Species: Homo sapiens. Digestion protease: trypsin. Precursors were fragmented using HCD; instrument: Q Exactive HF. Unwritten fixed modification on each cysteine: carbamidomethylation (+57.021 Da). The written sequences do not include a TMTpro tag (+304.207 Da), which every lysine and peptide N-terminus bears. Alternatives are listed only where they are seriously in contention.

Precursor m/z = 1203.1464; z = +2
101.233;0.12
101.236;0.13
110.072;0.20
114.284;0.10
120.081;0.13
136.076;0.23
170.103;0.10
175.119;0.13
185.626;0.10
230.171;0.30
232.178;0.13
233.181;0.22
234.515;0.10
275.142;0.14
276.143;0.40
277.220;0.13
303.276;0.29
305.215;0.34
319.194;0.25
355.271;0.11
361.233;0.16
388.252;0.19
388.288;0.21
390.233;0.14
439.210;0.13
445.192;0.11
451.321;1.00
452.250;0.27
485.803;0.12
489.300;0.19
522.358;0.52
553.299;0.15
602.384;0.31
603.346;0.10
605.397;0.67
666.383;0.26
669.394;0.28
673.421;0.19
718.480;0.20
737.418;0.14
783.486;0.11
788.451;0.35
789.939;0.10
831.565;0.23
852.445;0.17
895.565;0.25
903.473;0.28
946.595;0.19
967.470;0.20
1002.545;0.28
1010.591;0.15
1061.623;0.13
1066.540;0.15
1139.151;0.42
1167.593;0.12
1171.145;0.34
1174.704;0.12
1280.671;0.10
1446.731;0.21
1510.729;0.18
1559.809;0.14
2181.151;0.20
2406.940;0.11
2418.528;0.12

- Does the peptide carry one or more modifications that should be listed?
  Yes, specifically oxidation on M1 and oxidation on M14.

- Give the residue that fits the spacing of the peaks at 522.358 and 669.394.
  With a residue mass of 147.035, methionine (M) with oxidation matches the gap of 147.036.

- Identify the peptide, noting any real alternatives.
  1) M[Oxidation]TLADDVTLDDLIM[Oxidation]AK, probability 99%

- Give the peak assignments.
  305.215 [tag ion], 445.192 [int. TLDD], 451.321 [y1], 452.250 [b1], 489.300 [b2-CH4SO], 522.358 [y2], 553.299 [b2], 602.384 [b3-CH4SO], 605.397 [y3-CH4SO], 666.383 [b3], 669.394 [y3], 673.421 [b4-CH4SO], 718.480 [y4-CH4SO], 737.418 [b4], 788.451 [b5-CH4SO], 831.565 [y5-CH4SO], 852.445 [b5], 895.565 [y5], 903.473 [b6-CH4SO], 946.595 [y6-CH4SO], 967.470 [b6], 1002.545 [b7-CH4SO], 1010.591 [y6], 1061.623 [y7-CH4SO], 1066.540 [b7], 1167.593 [b8], 1171.145 [precursor-CH4SO++], 1174.704 [y8-CH4SO], 1280.671 [b9], 1446.731 [b11-CH4SO], 1510.729 [b11], 1559.809 [b12-CH4SO]

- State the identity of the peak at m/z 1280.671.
  The peak at m/z 1280.671 is the ion b9, which here means the first 9 residues (MTLADDVTL), charge 1+.

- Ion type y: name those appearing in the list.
  y1, y2, y3, y5 and y6.